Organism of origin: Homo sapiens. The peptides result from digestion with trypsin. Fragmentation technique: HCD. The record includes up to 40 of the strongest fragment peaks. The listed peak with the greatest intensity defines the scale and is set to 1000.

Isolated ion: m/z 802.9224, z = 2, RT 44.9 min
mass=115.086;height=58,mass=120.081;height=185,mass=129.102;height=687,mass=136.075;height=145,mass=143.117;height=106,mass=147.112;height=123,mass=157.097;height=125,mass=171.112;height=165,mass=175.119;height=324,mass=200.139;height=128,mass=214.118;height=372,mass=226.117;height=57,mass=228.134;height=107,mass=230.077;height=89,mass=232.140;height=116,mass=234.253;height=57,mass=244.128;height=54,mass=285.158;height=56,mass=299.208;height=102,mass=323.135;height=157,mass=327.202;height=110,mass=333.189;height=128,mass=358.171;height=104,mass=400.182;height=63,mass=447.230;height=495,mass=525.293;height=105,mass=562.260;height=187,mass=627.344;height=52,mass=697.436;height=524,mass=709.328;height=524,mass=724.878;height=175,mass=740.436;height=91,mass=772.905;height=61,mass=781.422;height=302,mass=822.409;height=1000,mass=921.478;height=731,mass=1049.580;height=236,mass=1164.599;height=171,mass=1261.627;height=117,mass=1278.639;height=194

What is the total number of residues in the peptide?
14 residues in total.

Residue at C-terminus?
It is arginine (R).

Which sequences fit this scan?
1) (carb)-LGLNDKVLFDNTGR (prob. 99%)

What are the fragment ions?
120.081 (F immonium), 129.102 (a1), 143.117 (internal GL-28), 157.097 (b1), 171.112 (internal GL), 175.119 (y1), 200.139 (internal LN-28), 214.118 (b2), 228.134 (internal LN), 230.077 (internal ND), 232.140 (y2), 244.128 (internal DK), 285.158 (internal GLN), 299.208 (a3), 327.202 (b3), 333.189 (y3), 358.171 (internal NDK), 400.182 (internal GLND), 447.230 (y4), 525.293 (y9^2), 562.260 (y5), 709.328 (y6), 724.878 (y13^2), 822.409 (y7), 921.478 (y8), 1049.580 (y9), 1164.599 (y10), 1261.627 (y11-17), 1278.639 (y11)